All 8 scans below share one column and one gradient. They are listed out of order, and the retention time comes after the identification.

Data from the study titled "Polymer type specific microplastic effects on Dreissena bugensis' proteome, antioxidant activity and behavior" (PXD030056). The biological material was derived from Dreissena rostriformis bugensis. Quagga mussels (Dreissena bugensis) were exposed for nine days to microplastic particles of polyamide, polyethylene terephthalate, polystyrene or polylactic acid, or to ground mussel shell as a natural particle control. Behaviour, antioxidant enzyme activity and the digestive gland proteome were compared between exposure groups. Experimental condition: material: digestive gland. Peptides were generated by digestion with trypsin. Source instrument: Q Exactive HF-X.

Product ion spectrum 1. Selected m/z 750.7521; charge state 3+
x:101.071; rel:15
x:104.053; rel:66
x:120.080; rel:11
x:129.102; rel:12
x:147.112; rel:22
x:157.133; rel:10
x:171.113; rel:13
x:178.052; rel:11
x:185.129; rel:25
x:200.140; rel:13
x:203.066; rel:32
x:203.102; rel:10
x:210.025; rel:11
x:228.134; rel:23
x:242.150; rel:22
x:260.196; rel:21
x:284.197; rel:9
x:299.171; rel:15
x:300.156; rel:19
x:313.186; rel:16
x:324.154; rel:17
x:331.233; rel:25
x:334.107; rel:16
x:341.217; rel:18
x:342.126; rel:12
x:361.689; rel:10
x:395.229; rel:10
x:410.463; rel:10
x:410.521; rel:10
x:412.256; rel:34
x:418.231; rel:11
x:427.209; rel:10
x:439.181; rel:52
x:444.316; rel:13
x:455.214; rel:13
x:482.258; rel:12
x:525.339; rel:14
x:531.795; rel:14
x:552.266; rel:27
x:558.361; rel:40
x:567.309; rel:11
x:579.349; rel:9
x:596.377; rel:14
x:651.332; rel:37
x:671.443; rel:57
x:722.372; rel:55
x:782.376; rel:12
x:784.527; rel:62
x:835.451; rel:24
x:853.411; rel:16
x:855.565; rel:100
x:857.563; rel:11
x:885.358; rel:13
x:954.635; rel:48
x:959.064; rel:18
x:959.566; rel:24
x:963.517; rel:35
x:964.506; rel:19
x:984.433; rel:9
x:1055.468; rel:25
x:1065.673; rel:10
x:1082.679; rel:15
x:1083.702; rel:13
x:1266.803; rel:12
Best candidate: SDMPPEDIVALQVALINLALK (prob. 99%)
What each peak is:
| m/z | ion |
|---|---|
| 101.071 | imm. Q |
| 104.053 | imm. M |
| 129.102 | y1-18 |
| 147.112 | y1 |
| 157.133 | internal-AL-28 |
| 171.113 | internal-VA |
| 185.129 | internal-AL |
| 200.140 | internal-QV-28 |
| 203.066 | b2 |
| 228.134 | internal-QV |
| 242.150 | internal-LQ |
| 260.196 | y2 |
| 284.197 | internal-IVA |
| 299.171 | internal-QVA |
| 313.186 | internal-ALQ |
| 324.154 | internal-PPE |
| 331.233 | y3 |
| 334.107 | b3 |
| 341.217 | internal-LQV |
| 342.126 | internal-PED |
| 412.256 | internal-VALQ |
| 439.181 | internal-PPED |
| 444.316 | y4 |
| 455.214 | internal-PEDI |
| 552.266 | internal-PPEDI |
| 558.361 | y5 |
| 651.332 | internal-PPEDIV |
| 671.443 | y6 |
| 784.527 | y7 |
| 855.565 | y8 |
| 885.358 | b8 |
| 954.635 | y9 |
| 959.064 | y18^2 |
| 959.566 | y18^2 isotope |
| 984.433 | b9 |
| 1055.468 | b10 |
| 1065.673 | y10-17 |
| 1082.679 | y10 |
| 1266.803 | y12 |
RT: 183.4 min

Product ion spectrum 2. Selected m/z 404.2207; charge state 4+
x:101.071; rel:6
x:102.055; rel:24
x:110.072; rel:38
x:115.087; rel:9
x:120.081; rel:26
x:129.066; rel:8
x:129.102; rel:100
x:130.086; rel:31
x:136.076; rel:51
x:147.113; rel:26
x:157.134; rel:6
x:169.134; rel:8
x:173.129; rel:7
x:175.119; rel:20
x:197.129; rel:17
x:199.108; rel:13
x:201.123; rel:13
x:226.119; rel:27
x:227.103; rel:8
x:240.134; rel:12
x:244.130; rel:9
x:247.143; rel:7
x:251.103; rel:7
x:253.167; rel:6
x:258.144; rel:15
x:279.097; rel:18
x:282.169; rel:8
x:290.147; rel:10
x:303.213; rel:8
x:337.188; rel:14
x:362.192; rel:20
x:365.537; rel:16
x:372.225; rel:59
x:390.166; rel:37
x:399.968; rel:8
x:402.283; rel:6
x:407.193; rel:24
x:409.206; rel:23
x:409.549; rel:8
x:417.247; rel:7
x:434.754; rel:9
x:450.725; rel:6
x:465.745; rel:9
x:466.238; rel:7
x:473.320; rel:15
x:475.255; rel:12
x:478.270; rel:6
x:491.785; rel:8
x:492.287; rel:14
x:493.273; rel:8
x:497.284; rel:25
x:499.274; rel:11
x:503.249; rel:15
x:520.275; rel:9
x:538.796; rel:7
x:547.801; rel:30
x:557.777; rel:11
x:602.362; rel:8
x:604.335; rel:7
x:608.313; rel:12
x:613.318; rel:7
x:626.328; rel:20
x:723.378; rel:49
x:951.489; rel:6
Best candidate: KYDLPEKRPDPQK (prob. 98%)
What each peak is:
| m/z | ion |
|---|---|
| 101.071 | imm. Q |
| 102.055 | imm. E |
| 129.102 | y1-18 |
| 130.086 | y1-17 |
| 136.076 | imm. Y |
| 147.113 | y1 |
| 199.108 | internal-PE-28 |
| 226.119 | internal-PQ |
| 227.103 | internal-PE |
| 244.130 | y4^2 |
| 251.103 | internal-YD-28 |
| 258.144 | y2-17 |
| 279.097 | internal-YD |
| 362.192 | y6-17^2 |
| 365.537 | y9^3 |
| 372.225 | y3 |
| 390.166 | b3-17 |
| 399.968 | p-17^4 |
| 407.193 | b3 |
| 434.754 | y7^2 |
| 466.238 | internal-RPDP |
| 497.284 | internal-KRPD |
| 499.274 | y8^2 |
| 503.249 | b4-17 |
| 520.275 | b4 |
| 538.796 | y9-18^2 |
| 547.801 | y9^2 |
| 613.318 | b10-17^2 |
| 723.378 | y6-17 |
RT: 20.8 min

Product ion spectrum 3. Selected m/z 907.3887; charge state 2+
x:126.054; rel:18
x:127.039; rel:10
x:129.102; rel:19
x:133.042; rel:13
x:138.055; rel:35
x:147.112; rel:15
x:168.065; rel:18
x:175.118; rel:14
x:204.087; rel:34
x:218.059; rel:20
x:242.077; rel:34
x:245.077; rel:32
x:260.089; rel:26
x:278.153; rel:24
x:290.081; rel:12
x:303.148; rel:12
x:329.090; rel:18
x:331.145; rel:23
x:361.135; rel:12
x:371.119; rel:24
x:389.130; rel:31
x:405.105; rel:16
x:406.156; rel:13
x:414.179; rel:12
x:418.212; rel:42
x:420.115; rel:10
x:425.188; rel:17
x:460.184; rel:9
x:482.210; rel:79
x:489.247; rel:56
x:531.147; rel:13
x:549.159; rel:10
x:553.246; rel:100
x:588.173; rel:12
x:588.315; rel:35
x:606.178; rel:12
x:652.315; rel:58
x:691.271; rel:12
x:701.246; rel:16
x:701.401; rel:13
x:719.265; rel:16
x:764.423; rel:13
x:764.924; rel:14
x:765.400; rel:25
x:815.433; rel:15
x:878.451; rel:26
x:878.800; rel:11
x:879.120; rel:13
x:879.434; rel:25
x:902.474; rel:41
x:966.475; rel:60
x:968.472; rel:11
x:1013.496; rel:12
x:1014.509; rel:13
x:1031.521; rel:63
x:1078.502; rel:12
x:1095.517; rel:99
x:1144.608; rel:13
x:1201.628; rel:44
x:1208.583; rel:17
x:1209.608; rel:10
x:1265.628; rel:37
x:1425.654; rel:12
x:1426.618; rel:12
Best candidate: GSDEC[Carbamidomethyl]GIESNIVAGM[Oxidation]MK (prob. 90%); or GSDEC[Carbamidomethyl]GIESNIVAGMM[Oxidation]K (prob. 10%)
What each peak is (best match):
| m/z | ion |
|---|---|
| 129.102 | y1-18 |
| 133.042 | imm. C(cam) |
| 147.112 | y1 |
| 218.059 | internal-C[Carbamidomethyl]G |
| 242.077 | b3-18 |
| 245.077 | internal-DE |
| 260.089 | b3 |
| 278.153 | y2 |
| 290.081 | internal-EC[Carbamidomethyl] |
| 331.145 | internal-C[Carbamidomethyl]GI |
| 361.135 | a4 |
| 371.119 | b4-18 |
| 389.130 | b4 |
| 405.105 | internal-DEC[Carbamidomethyl] |
| 418.212 | y4-64 |
| 425.188 | y3 |
| 460.184 | internal-EC[Carbamidomethyl]GI |
| 482.210 | y4 |
| 489.247 | y5-64 |
| 531.147 | b5-18 |
| 549.159 | b5 |
| 553.246 | y5 |
| 588.173 | b6-18 |
| 588.315 | y6-64 |
| 606.178 | b6 |
| 652.315 | y6 |
| 691.271 | a7 |
| 701.401 | y7-64 |
| 719.265 | b7 |
| 765.400 | y7 |
| 879.434 | y8 |
| 902.474 | y9-64 |
| 966.475 | y9 |
| 1031.521 | y10-64 |
| 1095.517 | y10 |
| 1144.608 | y11-64 |
| 1201.628 | y12-64 |
| 1265.628 | y12 |
| 1425.654 | y13 |
RT: 82.1 min

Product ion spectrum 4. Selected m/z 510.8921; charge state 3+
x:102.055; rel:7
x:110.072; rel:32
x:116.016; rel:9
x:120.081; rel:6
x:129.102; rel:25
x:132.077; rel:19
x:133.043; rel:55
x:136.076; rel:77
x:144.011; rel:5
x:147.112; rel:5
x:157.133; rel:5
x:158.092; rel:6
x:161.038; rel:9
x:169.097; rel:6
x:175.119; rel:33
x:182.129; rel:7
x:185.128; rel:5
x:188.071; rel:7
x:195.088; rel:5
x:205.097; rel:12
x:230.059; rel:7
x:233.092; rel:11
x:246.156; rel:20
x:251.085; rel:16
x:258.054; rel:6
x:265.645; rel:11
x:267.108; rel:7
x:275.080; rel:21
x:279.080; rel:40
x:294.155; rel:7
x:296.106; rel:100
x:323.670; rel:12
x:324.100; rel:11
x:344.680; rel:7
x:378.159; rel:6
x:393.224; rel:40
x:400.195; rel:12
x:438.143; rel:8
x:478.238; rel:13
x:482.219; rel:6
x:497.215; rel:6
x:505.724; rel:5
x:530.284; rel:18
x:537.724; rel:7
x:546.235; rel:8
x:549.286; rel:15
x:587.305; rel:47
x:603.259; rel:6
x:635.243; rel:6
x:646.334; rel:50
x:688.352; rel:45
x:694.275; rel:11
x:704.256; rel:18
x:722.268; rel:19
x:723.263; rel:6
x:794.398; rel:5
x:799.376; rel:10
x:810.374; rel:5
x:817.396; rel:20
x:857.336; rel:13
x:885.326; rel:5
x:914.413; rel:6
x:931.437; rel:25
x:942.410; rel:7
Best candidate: RC[Carbamidomethyl]ASC[Carbamidomethyl]SYPAATMR (prob. 99%)
What each peak is:
| m/z | ion |
|---|---|
| 133.043 | imm. C(cam) |
| 136.076 | imm. Y |
| 158.092 | y1-17 |
| 175.119 | y1 |
| 323.670 | y6^2 |
| 478.238 | y4 |
| 549.286 | y5 |
| 635.243 | b5 |
| 646.334 | y6 |
| 694.275 | a6 |
| 704.256 | b6-18 |
| 722.268 | b6 |
| 857.336 | a7 |
| 885.326 | b7 |
Probably co-isolated: C[Carbamidomethyl]YNC[Carbamidomethyl]NETGHFAR, 3+, precursor 510.21. Ions: y2 246.156, b2 324.100, y3 393.224, b3 438.143, y4 530.284, y5 587.305, y6 688.352, y7 817.396, y8 931.437
RT: 38.7 min

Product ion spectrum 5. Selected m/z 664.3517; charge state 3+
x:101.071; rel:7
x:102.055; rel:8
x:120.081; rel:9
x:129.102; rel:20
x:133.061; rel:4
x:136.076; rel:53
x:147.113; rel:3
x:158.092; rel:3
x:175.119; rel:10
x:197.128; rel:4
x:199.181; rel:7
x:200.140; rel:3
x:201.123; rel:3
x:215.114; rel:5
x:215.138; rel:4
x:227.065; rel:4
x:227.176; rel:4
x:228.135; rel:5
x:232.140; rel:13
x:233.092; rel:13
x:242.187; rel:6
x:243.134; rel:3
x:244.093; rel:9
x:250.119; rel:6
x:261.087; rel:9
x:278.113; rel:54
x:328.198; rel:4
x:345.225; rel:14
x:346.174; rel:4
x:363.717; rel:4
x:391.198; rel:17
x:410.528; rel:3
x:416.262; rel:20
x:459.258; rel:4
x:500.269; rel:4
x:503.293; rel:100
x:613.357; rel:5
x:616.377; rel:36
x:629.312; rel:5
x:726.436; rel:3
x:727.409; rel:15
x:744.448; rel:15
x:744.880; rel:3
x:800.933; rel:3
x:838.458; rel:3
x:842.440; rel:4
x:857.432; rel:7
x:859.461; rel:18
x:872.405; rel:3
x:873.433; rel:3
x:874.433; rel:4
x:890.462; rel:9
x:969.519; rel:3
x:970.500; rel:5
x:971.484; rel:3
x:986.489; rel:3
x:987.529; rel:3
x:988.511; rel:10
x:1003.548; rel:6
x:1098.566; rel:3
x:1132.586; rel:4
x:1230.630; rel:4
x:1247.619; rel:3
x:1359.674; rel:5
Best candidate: YNILKEELEDQISALGR (prob. 99%)
What each peak is:
| m/z | ion |
|---|---|
| 101.071 | imm. Q |
| 102.055 | imm. E |
| 136.076 | imm. Y |
| 158.092 | y1-17 |
| 175.119 | y1 |
| 199.181 | internal-IL-28 |
| 200.140 | internal-NI-28 |
| 201.123 | internal-IS |
| 215.114 | y2-17 |
| 215.138 | internal-EL-28 |
| 227.176 | internal-IL |
| 228.135 | internal-NI |
| 232.140 | y2 |
| 242.187 | internal-LK |
| 243.134 | internal-EL |
| 244.093 | internal-DQ |
| 250.119 | a2 |
| 261.087 | b2-17 |
| 278.113 | b2 |
| 328.198 | y3-17 |
| 345.225 | y3 |
| 363.717 | y7-18^2 |
| 391.198 | b3 |
| 416.262 | y4 |
| 500.269 | internal-LKEE |
| 503.293 | y5 |
| 616.377 | y6 |
| 727.409 | y7-17 |
| 744.880 | b12^2 |
| 800.933 | y14^2 |
| 842.440 | y8-17 |
| 859.461 | y8 |
| 873.433 | b7-17 |
| 890.462 | b7 |
| 970.500 | y9-18 |
| 971.484 | y9-17 |
| 988.511 | y9 |
| 1003.548 | b8 |
| 1132.586 | b9 |
| 1230.630 | y11 |
| 1247.619 | b10 |
| 1359.674 | y12 |
RT: 126.8 min

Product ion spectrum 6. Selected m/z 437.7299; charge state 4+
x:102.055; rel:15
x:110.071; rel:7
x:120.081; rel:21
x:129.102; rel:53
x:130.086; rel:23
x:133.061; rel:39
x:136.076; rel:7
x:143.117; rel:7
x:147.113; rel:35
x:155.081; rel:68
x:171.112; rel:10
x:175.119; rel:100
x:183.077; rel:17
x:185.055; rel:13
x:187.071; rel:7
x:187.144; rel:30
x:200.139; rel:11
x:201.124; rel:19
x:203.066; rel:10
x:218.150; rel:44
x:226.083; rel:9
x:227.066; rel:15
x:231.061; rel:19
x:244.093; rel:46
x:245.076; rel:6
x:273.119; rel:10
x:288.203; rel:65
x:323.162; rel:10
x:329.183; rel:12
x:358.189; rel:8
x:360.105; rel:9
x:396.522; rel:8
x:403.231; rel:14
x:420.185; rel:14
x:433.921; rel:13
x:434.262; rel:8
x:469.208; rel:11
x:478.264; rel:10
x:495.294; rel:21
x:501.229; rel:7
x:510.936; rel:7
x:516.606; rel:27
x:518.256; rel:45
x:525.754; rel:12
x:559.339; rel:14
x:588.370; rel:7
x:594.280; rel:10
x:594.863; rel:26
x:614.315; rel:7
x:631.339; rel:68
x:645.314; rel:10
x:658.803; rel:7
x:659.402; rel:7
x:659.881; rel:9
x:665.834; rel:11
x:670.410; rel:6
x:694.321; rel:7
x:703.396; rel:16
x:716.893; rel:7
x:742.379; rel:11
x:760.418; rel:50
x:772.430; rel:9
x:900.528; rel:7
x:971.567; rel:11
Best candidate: EADDEAKYRPLIEAK (prob. 90%)
What each peak is:
| m/z | ion |
|---|---|
| 102.055 | a1 |
| 129.102 | y1-18 |
| 130.086 | y1-17 |
| 136.076 | imm. Y |
| 147.113 | y1 |
| 183.077 | b2-18 |
| 200.139 | y2-18 |
| 201.124 | y2-17 |
| 218.150 | y2 |
| 329.183 | y3-18 |
| 360.105 | internal-DDE |
| 478.264 | y12^3 |
| 495.294 | y8^2 |
| 516.606 | y13^3 |
| 559.339 | y9^2 |
| 594.863 | y10^2 |
| 670.410 | y6 |
| 716.893 | y12^2 |
| 971.567 | y8-18 |
Probably co-isolated: LGDSQLIK, 2+, precursor 437.26. Ions: b2 171.112, b5 501.229, y5 588.370, b6 614.315, y6 703.396, y7 760.418
RT: 55.9 min

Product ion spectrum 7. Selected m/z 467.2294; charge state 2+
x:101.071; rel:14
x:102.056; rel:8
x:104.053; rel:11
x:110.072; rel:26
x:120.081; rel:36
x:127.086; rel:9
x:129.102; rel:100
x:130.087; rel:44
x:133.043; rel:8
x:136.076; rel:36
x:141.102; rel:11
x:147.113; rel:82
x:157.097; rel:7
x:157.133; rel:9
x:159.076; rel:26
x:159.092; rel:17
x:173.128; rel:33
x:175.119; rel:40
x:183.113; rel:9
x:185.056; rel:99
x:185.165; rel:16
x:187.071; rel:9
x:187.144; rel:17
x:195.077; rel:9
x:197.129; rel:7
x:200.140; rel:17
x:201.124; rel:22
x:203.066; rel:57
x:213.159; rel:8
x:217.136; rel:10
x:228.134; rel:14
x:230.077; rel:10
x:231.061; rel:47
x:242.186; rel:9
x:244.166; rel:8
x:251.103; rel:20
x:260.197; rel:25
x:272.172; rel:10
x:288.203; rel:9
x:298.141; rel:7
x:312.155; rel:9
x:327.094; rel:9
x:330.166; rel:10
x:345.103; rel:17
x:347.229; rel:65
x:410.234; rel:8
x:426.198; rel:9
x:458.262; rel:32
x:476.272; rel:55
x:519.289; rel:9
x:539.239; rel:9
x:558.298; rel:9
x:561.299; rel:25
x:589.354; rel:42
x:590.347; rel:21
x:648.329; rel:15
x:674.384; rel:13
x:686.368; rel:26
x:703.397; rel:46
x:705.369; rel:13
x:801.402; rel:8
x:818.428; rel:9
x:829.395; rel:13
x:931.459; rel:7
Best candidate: DDNLSEIK (prob. 98%)
What each peak is:
| m/z | ion |
|---|---|
| 102.056 | imm. E |
| 129.102 | y1-18 |
| 130.087 | y1-17 |
| 147.113 | y1 |
| 203.066 | a2 |
| 231.061 | b2 |
| 242.186 | y2-18 |
| 260.197 | y2 |
| 312.155 | internal-LSE-18 |
| 327.094 | b3-18 |
| 330.166 | internal-LSE |
| 345.103 | b3 |
| 458.262 | y4-18 |
| 476.272 | y4 |
| 589.354 | y5 |
| 686.368 | y6-17 |
| 703.397 | y6 |
| 801.402 | y7-17 |
| 818.428 | y7 |
RT: 59.0 min

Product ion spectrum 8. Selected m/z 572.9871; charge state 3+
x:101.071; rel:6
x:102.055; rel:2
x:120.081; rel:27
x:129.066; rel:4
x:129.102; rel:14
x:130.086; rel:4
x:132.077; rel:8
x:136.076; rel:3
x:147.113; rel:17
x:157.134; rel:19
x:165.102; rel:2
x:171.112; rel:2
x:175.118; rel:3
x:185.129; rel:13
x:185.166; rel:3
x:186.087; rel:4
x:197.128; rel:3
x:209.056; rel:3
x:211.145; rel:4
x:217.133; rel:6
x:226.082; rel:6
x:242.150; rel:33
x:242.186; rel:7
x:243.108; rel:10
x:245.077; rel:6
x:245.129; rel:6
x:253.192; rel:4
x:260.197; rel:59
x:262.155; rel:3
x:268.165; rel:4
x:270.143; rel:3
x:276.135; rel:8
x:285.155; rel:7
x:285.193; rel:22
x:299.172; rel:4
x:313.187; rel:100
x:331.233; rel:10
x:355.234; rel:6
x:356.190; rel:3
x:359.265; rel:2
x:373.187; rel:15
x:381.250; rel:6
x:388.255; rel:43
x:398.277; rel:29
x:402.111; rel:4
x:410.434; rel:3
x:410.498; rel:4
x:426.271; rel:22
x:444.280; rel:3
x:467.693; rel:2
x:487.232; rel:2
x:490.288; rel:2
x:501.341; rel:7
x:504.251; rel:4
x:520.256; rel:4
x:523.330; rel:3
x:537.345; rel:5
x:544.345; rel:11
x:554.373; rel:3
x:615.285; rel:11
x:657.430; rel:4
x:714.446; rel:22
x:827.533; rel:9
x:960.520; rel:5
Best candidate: NQPFQFQLGIGQVIK (prob. 99%)
What each peak is:
| m/z | ion |
|---|---|
| 101.071 | imm. Q |
| 120.081 | imm. F |
| 129.102 | y1-18 |
| 130.086 | y1-17 |
| 147.113 | y1 |
| 226.082 | b2-17 |
| 242.186 | y2-18 |
| 243.108 | b2 |
| 260.197 | y2 |
| 285.155 | internal-GQV |
| 299.172 | internal-QLG |
| 356.190 | internal-GIGQ |
| 359.265 | y3 |
| 373.187 | internal-QPF |
| 487.232 | b4 |
| 520.256 | internal-PFQF |
| 544.345 | y5 |
| 615.285 | b5 |
| 657.430 | y6 |
| 714.446 | y7 |
| 827.533 | y8 |
RT: 131.9 min